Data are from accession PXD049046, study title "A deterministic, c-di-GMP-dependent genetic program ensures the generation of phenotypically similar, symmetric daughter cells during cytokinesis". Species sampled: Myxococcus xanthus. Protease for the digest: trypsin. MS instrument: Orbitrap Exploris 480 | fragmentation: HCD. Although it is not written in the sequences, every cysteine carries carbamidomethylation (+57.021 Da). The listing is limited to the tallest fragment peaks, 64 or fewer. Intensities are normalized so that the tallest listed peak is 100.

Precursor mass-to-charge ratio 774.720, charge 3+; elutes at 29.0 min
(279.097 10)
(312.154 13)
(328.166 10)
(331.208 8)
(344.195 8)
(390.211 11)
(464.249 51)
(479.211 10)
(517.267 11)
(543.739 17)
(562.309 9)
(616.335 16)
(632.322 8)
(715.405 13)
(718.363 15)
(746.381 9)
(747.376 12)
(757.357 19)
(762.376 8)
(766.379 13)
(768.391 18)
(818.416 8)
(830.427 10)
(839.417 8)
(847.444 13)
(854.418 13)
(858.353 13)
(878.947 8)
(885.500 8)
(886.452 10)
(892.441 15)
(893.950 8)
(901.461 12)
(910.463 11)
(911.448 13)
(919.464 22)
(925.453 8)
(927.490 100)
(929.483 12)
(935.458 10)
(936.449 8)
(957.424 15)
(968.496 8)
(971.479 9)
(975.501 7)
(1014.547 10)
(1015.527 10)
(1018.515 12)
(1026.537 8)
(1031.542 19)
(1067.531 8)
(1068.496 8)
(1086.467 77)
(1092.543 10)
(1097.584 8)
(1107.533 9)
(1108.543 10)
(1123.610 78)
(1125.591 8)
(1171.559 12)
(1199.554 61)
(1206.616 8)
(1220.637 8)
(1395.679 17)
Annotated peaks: y3 +VGR at 331.208, y5 +AD at 517.267, y6 +V at 616.335, y7 +V at 715.405, y8 +D at 830.427, y9 +P at 927.490, y9(2+) at 464.249, y11 +PV at 1123.610, y11(2+) at 562.309, y18(2+) at 975.501, b7 at 858.353, b8 +V at 957.424, b8(2+) at 479.211, b9 +E at 1086.467, b9(2+) at 543.739, b10 +I at 1199.554, b12 +PV at 1395.679, y9-17 at 910.463, y19-17(2+) at 1031.542, a10 at 1171.559, int(VPD) at 312.154
Interpretation: ENERAEEVEIPVPDVVADVGR
P(correct): 99%
Bond coverage: 11 of 20
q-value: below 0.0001
Precursor neutral mass: 2321.138 Da
Order taken from the database: E1-E3, R4-E7, P11-V12, A17-D18, V19-R21